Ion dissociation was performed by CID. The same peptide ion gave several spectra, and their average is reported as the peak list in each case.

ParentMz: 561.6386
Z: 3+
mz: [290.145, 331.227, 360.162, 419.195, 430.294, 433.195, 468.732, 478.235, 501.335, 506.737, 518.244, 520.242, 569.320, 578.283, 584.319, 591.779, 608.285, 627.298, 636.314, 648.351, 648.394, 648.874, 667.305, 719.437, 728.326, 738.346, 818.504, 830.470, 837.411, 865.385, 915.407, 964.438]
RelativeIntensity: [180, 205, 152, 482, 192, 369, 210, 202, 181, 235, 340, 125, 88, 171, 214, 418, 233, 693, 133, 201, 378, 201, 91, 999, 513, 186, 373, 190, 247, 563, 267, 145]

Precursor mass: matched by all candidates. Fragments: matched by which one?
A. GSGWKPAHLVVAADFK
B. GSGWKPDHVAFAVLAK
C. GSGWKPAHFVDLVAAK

B

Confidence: 0.99
Explained peaks: 331.227 = y3; 430.294 = y4; 501.335 = y5; 648.394 = y6; 719.437 = y7; 818.504 = y8; 584.319 = y11 2+; 728.326 = b7; 865.385 = b8; 433.195 = b8 2+; 964.438 = b9; 518.244 = b10 2+; 591.779 = b11 2+; 627.298 = b12 2+; 290.145 = internal AFA; 478.235 = internal KPDH; 520.242 = internal PDHVA; 667.305 = internal PDHVAF